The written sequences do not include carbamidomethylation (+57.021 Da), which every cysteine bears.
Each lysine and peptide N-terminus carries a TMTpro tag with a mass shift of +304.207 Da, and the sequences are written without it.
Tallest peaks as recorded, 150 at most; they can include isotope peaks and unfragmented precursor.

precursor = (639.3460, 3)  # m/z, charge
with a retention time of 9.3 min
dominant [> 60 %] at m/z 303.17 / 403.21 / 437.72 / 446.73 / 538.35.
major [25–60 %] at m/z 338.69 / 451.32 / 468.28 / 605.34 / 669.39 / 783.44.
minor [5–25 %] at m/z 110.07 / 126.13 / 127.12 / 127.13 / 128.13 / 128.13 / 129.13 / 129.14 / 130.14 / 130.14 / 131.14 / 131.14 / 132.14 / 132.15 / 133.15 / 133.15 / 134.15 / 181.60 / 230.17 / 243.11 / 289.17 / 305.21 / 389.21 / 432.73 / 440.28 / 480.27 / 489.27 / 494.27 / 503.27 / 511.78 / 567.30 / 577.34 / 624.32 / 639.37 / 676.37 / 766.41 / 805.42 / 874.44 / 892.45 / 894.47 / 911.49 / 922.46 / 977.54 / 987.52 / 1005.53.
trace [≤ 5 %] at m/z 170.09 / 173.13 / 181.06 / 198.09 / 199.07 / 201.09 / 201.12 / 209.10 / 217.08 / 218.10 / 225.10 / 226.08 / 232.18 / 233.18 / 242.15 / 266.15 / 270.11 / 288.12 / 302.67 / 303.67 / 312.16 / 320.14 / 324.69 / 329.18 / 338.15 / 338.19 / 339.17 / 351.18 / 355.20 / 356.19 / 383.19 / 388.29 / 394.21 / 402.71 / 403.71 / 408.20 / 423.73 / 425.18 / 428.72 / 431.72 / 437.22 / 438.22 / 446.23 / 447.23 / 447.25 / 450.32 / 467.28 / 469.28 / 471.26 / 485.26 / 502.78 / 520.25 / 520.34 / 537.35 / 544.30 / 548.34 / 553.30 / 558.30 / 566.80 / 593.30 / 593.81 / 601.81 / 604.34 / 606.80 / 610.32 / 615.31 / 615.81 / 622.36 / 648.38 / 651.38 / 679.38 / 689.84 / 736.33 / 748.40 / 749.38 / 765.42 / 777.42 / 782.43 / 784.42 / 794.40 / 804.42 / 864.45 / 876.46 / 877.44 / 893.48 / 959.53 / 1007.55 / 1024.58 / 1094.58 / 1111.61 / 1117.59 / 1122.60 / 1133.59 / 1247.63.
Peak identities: 110.07 (H immonium) | 126.13 (reporter) | 127.12 (reporter) | 127.13 (reporter) | 128.13 (reporter) | 128.13 (reporter) | 129.13 (reporter) | 129.14 (reporter) | 130.14 (reporter) | 130.14 (reporter) | 131.14 (reporter) | 131.14 (reporter) | 132.14 (reporter) | 132.15 (reporter) | 133.15 (reporter) | 133.15 (reporter) | 134.15 (reporter) | 173.13 (internal SL-CO) | 199.07 (internal ES-H2O) | 201.09 (internal AE) | 201.12 (internal SL) | 209.10 (internal HA) | 217.08 (internal ES) | 242.15 (internal LQ) | 243.11 (internal QN) | 270.11 (internal AES-H2O) | 288.12 (internal AES) | 303.17 (b(2)++) | 303.67 (b(2)++ isotope) | 305.21 (tag ion) | 320.14 (internal HAE-H2O) | 329.18 (internal SLQ) | 338.15 (internal HAE) | 338.69 (b(3)++) | 356.19 (internal LQN) | 394.21 (b(4)-H2O++) | 403.21 (b(4)++) | 403.71 (b(4)++ isotope) | 425.18 (internal HAES) | 437.72 (b(5)-H2O++) | 438.22 (b(5)-H2O++ isotope) | 440.28 (a(1)) | 446.73 (b(5)++) | 447.23 (b(5)++ isotope) | 447.25 (y(5)-H2O++) | 451.32 (y(1)) | 468.28 (b(1)) | 469.28 (b(1) isotope) | 494.27 (b(6)-H2O++) | 503.27 (b(6)++) | 520.34 (y(2)-H2O) | 538.35 (y(2)) | 558.30 (b(7)-H2O++) | 567.30 (b(7)++) | 577.34 (a(2)) | 605.34 (b(2)) | 615.31 (b(8)-H2O++) | 615.81 (b(8)-NH3++) | 624.32 (b(8)++) | 648.38 (a(3)) | 651.38 (y(3)-H2O) | 669.39 (y(3)) | 676.37 (b(3)) | 689.84 (b(9)++) | 765.42 (y(4)-H2O) | 766.41 (y(4)-NH3) | 777.42 (a(4)) | 783.44 (y(4)) | 805.42 (b(4)) | 864.45 (a(5)) | 874.44 (b(5)-H2O) | 892.45 (b(5)) | 893.48 (y(5)-H2O) | 894.47 (y(5)-NH3) | 911.49 (y(5)) | 977.54 (a(6)) | 987.52 (b(6)-H2O) | 1005.53 (b(6)) | 1007.55 (y(6)-NH3) | 1024.58 (y(6)) | 1094.58 (y(7)-NH3) | 1111.61 (y(7)) | 1133.59 (b(7)) | 1247.63 (b(8))
Peptide call: YHAESLQNMSK (prob. 0.99)
Modifications: only the fixed ones | Share of listed intensity explained: 84% | Cleavages seen: 10 of 10 | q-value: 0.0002 | Precursor neutral mass: 1915.016 Da | Stretches of unproven order: none

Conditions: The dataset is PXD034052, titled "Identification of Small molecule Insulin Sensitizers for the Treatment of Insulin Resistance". Species: Mus musculus. Recorded for this sample: multiplex: pooled TMTpro-16plex channels of mixed experimental conditions. The digestion used trypsin. Data were collected with HCD fragmentation on Orbitrap Eclipse.